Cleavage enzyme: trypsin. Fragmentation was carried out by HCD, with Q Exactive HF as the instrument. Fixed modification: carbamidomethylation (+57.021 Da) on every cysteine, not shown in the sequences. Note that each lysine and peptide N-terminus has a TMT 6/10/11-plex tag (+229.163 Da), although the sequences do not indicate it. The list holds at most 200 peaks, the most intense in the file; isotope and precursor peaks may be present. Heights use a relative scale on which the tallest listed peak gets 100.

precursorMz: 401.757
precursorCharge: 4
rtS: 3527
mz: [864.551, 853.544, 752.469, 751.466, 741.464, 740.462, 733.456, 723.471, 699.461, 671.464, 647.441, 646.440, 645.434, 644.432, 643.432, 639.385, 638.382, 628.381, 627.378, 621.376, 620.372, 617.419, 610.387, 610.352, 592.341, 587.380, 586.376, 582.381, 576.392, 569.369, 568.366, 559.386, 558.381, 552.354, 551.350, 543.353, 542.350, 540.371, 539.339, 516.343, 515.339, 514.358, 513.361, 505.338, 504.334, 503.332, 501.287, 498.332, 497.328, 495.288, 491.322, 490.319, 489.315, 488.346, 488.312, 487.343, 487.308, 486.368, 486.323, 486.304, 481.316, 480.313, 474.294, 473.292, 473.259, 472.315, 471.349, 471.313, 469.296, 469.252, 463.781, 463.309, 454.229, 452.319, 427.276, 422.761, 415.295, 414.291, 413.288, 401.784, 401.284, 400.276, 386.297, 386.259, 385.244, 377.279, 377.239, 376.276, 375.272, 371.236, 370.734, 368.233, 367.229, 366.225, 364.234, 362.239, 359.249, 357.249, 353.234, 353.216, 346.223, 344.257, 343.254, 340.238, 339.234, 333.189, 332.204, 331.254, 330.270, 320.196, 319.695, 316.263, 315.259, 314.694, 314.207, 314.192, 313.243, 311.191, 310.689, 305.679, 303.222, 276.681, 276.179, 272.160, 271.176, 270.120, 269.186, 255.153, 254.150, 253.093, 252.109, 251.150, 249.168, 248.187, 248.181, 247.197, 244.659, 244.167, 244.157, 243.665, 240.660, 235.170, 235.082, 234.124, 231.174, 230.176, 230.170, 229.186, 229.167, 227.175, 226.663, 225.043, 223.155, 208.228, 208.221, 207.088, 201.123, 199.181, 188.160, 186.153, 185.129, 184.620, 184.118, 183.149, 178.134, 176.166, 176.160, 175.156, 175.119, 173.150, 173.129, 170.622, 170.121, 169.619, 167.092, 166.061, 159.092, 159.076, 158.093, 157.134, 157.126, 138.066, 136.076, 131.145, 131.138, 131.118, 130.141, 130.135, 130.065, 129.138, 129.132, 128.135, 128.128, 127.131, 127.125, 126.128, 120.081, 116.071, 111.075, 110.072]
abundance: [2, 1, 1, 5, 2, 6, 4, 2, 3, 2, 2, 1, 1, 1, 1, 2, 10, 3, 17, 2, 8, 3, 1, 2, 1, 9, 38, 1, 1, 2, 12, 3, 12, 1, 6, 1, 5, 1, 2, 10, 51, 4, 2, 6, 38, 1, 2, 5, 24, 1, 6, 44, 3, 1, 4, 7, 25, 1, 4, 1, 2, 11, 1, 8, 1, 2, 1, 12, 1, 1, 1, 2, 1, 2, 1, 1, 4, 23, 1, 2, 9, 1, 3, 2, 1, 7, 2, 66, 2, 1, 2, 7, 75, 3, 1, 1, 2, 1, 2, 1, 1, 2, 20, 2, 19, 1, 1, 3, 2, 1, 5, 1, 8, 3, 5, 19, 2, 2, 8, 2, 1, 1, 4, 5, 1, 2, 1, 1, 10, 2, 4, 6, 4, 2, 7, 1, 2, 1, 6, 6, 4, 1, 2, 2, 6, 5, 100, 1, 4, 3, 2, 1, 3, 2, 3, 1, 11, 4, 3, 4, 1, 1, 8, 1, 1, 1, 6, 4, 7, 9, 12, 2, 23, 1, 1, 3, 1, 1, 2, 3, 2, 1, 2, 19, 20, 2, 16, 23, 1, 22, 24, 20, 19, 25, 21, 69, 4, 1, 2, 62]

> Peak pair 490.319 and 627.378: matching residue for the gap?
Delta = 137.059; match: histidine (H) (residue mass 137.059).

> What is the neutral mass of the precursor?
Mass (neutral) 1602.999 Da, computed as (m/z − 1.00728) × 4.

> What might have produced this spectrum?
#1 HLASLLLHNK, 0.99

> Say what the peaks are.
intact tag 230.170, b1 367.229, tag reporter 126.128, y1 376.276, imm. H 110.072, y2 490.319, tag reporter 127.131, tag reporter 129.132, tag reporter 130.135, tag reporter 129.138, tag reporter 127.125, tag reporter 128.135, tag reporter 131.138, a1 339.234, tag reporter 128.128, y3++ 314.192, tag reporter 131.145, y3 627.378, tag reporter 130.141, b2 480.313, b4 638.382, internal LAS-H2O 254.150, b4-H2O 620.372, b1++ 184.118, b4-H2O++ 310.689, y2-NH3 473.292, y1 13C 377.279, b1 13C 368.233, y4 740.462, intact tag 13C 231.174, y2 13C 491.322, b3 551.350, b4++ 319.695, b5 751.466, internal SLL 314.207, internal LAS 272.160, b3++ 276.179, b5-H2O 733.456, b2++ 240.660, y3 13C 628.381, y3++ 13C 314.694, y3-NH3++ 305.679, b4 13C 639.385, imm. H 13C 111.075, b2 13C 481.316, y3-NH3 610.352, b4-H2O 13C 621.376, a5 723.471, b4-H2O++ 13C 311.191, y1-NH3 359.249, a2 452.319, b6 864.551, y4 13C 741.464, a1 13C 340.238, y4++ 370.734, internal LLH 364.234, b5 13C 752.469, y9-H2O++ 610.387, b4++ 13C 320.196, b3 13C 552.354, y5++ 427.276, y5 853.544, internal LASL 385.244, b1++ 13C 184.620, internal LAS-H2O 13C 255.153, b3++ 13C 276.681, y2-NH3 13C 474.294, y4++ 13C 371.236

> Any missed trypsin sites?
No.

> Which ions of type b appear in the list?
b1, b2, b3, b4, b5 and b6.

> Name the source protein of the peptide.
DDB1- and CUL4-associated factor 1 (DCAF1, Q9Y4B6), residues 377 to 386.